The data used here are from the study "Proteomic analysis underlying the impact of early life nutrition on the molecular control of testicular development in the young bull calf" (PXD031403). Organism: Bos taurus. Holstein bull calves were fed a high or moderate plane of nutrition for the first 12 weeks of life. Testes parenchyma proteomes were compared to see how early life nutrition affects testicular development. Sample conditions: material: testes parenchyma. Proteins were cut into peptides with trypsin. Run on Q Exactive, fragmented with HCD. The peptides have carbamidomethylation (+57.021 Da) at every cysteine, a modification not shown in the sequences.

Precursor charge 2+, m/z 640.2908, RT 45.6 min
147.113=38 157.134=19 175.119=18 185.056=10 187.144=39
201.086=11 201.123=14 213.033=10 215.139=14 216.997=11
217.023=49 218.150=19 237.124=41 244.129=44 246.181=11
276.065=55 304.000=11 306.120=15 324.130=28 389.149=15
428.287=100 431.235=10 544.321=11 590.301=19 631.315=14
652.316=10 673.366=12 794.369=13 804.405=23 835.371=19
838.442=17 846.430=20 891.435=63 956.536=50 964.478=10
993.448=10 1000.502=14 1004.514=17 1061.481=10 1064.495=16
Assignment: CDISMEIQQR (99%)
PTMs: only the fixed ones
Matched intensity: 24%
Cleavages seen: 7 of 9
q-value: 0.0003
Peak annotations: 175.119 y1, 276.065 b2, 389.149 b3, 431.235 y3, 544.321 y4, 673.366 y5, 804.405 y6, 891.435 y7, 1004.514 y8